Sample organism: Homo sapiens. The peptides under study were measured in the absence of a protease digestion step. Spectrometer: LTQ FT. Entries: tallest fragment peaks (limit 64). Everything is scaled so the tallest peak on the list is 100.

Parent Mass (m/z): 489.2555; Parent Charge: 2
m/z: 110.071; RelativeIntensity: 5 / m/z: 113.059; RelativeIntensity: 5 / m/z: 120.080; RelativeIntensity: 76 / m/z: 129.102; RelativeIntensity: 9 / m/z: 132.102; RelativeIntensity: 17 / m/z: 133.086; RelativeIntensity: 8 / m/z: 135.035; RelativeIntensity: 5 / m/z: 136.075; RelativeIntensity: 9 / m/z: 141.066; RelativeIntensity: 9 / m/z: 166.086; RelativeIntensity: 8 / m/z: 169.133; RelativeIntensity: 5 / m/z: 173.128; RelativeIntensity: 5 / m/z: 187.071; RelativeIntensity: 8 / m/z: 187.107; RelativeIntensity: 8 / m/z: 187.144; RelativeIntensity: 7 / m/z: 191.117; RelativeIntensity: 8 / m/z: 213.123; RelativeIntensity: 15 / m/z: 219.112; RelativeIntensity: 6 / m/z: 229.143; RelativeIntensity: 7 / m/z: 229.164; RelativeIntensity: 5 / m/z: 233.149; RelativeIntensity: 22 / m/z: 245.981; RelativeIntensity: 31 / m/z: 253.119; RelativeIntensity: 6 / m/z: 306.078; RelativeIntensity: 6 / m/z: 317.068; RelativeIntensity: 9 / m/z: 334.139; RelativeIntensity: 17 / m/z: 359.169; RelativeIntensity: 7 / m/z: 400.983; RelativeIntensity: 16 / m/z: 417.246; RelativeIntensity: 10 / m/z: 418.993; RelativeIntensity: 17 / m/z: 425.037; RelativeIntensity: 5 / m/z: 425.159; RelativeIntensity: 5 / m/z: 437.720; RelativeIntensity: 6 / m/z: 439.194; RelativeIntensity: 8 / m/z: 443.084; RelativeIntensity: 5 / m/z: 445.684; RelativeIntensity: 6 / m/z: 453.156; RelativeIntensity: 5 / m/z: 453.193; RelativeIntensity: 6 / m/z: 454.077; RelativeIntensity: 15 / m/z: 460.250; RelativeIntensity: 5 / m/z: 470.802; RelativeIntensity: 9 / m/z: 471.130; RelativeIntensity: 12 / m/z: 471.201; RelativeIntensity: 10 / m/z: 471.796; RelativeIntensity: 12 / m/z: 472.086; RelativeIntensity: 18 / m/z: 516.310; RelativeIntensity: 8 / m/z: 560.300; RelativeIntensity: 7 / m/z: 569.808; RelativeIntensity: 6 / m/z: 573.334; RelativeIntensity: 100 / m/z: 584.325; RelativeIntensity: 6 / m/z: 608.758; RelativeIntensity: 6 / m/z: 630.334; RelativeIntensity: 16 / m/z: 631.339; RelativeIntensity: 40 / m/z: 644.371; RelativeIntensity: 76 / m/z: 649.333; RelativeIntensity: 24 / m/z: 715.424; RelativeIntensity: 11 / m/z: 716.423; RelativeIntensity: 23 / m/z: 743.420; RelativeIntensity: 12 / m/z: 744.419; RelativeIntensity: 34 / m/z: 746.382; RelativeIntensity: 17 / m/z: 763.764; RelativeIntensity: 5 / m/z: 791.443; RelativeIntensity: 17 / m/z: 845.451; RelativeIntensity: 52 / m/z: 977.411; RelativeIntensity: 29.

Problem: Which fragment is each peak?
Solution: 120.08 = imm. F, 132.10 = y1, 187.07 = b2, 334.14 = b3, 417.25 = y3, 516.31 = y4, 573.33 = y5, 644.37 = y6, 791.44 = y7

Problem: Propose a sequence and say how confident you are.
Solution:
* ADFAGVERL - 99%

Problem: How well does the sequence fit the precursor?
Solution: With a calculated m/z of 489.2562, the error comes to -1.4 ppm.

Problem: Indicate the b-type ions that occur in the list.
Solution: b2 and b3.

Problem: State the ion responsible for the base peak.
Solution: The annotation at m/z 573.334 is y5, which stands for the last 5 residues (GVERL), charge 1+.

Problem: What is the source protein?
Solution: T-complex protein 1 subunit beta (CCT2, P78371), residues 315 to 323.